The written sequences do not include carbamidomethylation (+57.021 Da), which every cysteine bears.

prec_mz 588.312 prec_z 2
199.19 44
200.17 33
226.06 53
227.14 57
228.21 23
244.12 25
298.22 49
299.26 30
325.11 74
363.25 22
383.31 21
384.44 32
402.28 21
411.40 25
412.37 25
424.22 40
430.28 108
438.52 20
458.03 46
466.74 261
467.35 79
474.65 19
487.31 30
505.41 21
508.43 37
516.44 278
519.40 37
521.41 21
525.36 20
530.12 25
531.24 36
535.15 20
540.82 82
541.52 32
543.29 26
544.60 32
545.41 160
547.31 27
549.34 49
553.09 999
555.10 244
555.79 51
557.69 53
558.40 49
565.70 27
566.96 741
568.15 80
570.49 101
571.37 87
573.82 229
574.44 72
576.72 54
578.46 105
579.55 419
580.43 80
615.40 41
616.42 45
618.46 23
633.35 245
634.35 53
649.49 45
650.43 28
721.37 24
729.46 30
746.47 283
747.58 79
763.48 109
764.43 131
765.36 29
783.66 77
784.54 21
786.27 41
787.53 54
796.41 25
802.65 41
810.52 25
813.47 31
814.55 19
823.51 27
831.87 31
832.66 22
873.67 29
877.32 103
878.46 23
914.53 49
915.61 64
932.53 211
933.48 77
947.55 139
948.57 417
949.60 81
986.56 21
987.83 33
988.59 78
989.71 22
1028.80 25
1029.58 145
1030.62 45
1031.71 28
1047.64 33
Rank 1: (+43.01)-TVWINRTDK (confidence 0.80)
Precursor neutral mass: 1174.609 Da
Ions assigned:
y3: 363.25
y4: 519.40
y5: 633.35
y6: 746.47
y7: 932.53
y7²⁺: 466.74
y8²⁺: 516.44
b3: 430.28
b4: 543.29
b6: 813.47
b8: 1029.58
y5-H2O: 615.40
y6-NH3: 729.46
b4-H2O: 525.36
a3: 402.28
prec-H2O²⁺: 579.55
y5 M+1: 634.35
y6 M+1: 747.58
b6 M+1: 814.55
y7 M+1: 933.48
b8 M+1: 1030.62

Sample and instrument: Sampled organism(s): Bacillus subtilis subsp. subtilis str. 168. Experimental condition: strain: 168 trp+; material: cells; extract: Lys-C digest; method: LTQ Orbitrap Elite, CID. Dissociation method: CID. Low-resolution MS/MS; allow 0.5 m/z on fragment masses.